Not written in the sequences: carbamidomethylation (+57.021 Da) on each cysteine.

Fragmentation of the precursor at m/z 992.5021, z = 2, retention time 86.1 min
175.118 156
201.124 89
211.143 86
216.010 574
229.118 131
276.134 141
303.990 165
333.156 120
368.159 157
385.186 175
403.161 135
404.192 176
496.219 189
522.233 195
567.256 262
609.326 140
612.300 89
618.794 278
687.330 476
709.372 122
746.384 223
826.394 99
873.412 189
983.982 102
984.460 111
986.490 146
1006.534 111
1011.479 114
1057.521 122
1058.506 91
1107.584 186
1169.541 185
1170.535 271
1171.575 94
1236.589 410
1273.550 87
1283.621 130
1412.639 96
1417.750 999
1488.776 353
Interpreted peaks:
y(5) 609.326
y(6) +H 746.384
y(8) +FI 1006.534
y(9) +T 1107.584
y(12) +PNV 1417.750
y(12)^2 709.372
y(13) +A 1488.776
b(3) +YGF 368.159
b(4) +Q 496.219
b(5) +A 567.256
prec-17^2 983.982
internal GFQ 333.156
internal GFQA 404.192
First choice: YGFQAPNVTFIHGYIEK [90%]
Calculated monoisotopic mass: 1982.9890 Da
Error: +0.3 ppm
Cleavages seen: 7 of 16
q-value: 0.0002
Protein: Arsenite methyltransferase (AS3MT, A0A3Q1N140)
Species: Bos taurus
Residues the ladder does not order: Y1-F3, P6-V8, F10-I11, G13-K17

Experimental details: Sample species: Bos taurus. Experimental condition: material: testes parenchyma. The protease here was trypsin. The instrument in this experiment was Q Exactive; ions were fragmented by HCD.